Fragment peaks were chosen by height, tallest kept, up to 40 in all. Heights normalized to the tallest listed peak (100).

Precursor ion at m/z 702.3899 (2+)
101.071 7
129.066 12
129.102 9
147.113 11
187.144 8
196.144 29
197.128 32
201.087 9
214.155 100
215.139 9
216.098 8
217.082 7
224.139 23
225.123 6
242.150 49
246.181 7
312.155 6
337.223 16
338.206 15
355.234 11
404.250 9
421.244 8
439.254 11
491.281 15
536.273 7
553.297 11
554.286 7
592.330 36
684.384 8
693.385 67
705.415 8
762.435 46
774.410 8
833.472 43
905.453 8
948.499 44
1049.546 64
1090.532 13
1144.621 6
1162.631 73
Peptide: QILTDAGITSGTVK
Est. probability: 99%
Alternative assignments: nothing close
PTMs: none
Chemical formula: C60H106N16O22
Precursor mass error: -1.1 ppm
Cleavages seen: 11 of 13
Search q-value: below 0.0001
Protein: Extracellular solute-binding protein, family 5 (Pden_1248, A1B1F9)
Residues: 361-374
Residues whose order the peaks leave open: Q1-I2, G11-T12
Interpreted peaks:
101.071 7 a1
129.066 12 AG internal
129.102 9 y1-H2O
147.113 11 y1
187.144 8 LT-CO internal
196.144 29 ?
197.128 32 LT-H2O internal
201.087 9 ?
214.155 100 a2
215.139 9 LT internal
216.098 8 ?
217.082 7 TD internal
224.139 23 b2-H2O
225.123 6 b2-NH3
242.150 49 b2
246.181 7 y2
312.155 6 ?
337.223 16 b3-H2O
338.206 15 b3-NH3
355.234 11 b3
404.250 9 y4
421.244 8 ?
439.254 11 b4-NH3
491.281 15 y5
536.273 7 ?
553.297 11 b5-H2O
554.286 7 b5-NH3
592.330 36 y6
684.384 8 ?
693.385 67 precursor-H2O^2
705.415 8 y7
762.435 46 y8
774.410 8 ?
833.472 43 y9
905.453 8 ?
948.499 44 y10
1049.546 64 y11
1090.532 13 ?
1144.621 6 y12-H2O
1162.631 73 y12

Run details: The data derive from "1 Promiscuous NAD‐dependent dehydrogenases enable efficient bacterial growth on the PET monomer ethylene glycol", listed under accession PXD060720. This sample is of Paracoccus denitrificans SD1 origin. Conditions of this sample: material: cells. The proteins were cleaved with trypsin. Instrument: Orbitrap Exploris 480, HCD.